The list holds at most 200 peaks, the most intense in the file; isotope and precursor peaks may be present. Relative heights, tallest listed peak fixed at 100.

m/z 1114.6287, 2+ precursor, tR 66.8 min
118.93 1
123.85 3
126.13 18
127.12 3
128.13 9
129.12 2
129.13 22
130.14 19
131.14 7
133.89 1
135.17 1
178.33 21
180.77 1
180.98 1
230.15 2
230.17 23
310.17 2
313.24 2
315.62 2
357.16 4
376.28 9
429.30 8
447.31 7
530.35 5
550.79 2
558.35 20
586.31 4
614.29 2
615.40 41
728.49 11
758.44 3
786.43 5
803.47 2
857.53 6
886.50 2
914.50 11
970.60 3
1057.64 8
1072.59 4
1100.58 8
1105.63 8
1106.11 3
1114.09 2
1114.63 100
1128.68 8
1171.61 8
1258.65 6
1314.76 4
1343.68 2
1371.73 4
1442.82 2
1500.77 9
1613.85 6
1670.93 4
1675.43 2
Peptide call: K[TMT6plex]AEPMQWASLELPAAK[TMT6plex]
Confidence in the match: 99%
Modified residues: a TMT 6/10/11-plex tag on K1 and a TMT 6/10/11-plex tag on K16
Error: -0.5 ppm
Matched intensity: 88%
Cleavages seen: 12 of 15
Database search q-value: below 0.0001
Protein match: Cysteine and histidine-rich domain-containing protein 1 (CHORDC1, Q9UHD1)
Protein positions: 306-321
Protein's organism: Homo sapiens
Measured neutral mass: 2227.243 Da
Peak labels: 126.13 reporter, 127.12 reporter, 128.13 reporter, 129.13 reporter, 130.14 reporter, 131.14 reporter, 230.17 whole tag, 357.16 int PMQ, 376.28 y1, 429.30 b2, 447.31 y2, 530.35 a3, 558.35 b3, 586.31 b8++, 615.40 y4, 728.49 y5, 758.44 a5, 786.43 b5, 857.53 y6, 886.50 a6, 914.50 b6, 970.60 y7, 1057.64 y8, 1100.58 b7, 1105.63 parent-H2O++, 1106.11 parent-NH3++, 1114.63 parent++, 1128.68 y9, 1171.61 b8, 1258.65 b9, 1314.76 y10, 1371.73 b10, 1442.82 y11, 1500.77 b11, 1613.85 b12, 1670.93 y13

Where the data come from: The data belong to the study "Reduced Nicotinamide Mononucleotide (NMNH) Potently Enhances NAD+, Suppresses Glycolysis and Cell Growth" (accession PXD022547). Sample source (organism): Homo sapiens. Sample details: material: cultured cells. Proteins were subjected to digestion with trypsin. Data were collected with HCD fragmentation on Orbitrap Fusion Lumos.